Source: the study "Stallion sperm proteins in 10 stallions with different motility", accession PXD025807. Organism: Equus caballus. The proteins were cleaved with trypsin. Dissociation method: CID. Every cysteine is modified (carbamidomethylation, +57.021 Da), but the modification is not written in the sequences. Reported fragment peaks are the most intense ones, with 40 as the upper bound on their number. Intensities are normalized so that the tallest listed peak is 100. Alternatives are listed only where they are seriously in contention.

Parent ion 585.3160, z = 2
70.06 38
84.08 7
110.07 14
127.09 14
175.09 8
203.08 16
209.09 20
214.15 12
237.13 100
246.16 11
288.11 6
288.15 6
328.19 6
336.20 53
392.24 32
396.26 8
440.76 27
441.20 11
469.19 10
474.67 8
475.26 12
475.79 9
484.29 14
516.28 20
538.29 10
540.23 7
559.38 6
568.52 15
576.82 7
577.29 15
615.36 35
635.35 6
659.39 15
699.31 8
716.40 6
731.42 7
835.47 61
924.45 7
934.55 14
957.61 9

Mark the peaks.
- y5, 559.38
- y7 2+ +HS, 392.24
- y8 2+ +P, 440.76
- y9 2+ +S, 484.29
- b2 +AM, 203.08
- b9, 924.45
- a2, 175.09
- internal PHSSLI, 635.35
- imm P, 70.06
- imm K-NH3, 84.08
- imm H, 110.07

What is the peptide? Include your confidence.
AMSPHSSLIVK
How sure: 98%

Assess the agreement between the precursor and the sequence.
Theory gives m/z 585.3210; the error is then -8.5 ppm.

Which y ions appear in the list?
y5, y7, y8 and y9.